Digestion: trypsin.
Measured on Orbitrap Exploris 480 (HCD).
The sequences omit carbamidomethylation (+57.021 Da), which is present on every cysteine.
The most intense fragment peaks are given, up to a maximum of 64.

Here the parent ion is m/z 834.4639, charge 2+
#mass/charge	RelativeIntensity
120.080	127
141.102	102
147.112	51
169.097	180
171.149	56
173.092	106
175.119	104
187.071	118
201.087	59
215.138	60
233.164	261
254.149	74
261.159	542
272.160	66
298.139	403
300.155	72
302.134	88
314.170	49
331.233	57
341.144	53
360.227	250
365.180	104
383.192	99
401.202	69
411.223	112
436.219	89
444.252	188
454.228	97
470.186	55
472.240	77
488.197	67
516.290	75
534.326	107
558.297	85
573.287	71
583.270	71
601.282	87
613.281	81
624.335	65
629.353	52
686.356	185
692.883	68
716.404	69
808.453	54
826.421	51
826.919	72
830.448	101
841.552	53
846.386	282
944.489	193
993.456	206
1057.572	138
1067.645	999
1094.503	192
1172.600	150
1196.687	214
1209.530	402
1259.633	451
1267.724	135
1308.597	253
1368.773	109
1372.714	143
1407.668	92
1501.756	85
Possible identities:
  EGITAEPEALNVIALK (high, 99%)
PTMs: none; Chemical formula: C74H126N18O25; Theoretical neutral mass: 1666.9142 Da; Mass error: -0.5 ppm; Share of listed intensity explained: 35%; Cleavages seen: 8 of 15; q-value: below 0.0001
Assignments: 147.112: y1; 187.071: b2; 272.160: a3; 298.139: internal AEP; 300.155: b3; 302.134: internal TAE; 314.170: internal EAL; 331.233: y3; 383.192: b4-18; 401.202: b4; 411.223: internal PEAL; 454.228: b5-18; 472.240: b5; 534.326: y10(2+); 573.287: a6; 583.270: b6-18; 601.282: b6; 624.335: internal PEALNV; 841.552: y8; 1067.645: y10; 1196.687: y11; 1267.724: y12; 1368.773: y13
Likely interfering peptide: LFVVDTFCGANPATR (2+), giving 175.119: y1; 261.159: b2; 360.227: b3; 444.252: y4; 558.297: y5; 686.356: y7; 846.386: y8; 993.456: y9; 1094.503: y10; 1209.530: y11; 1308.597: y12; 1407.668: y13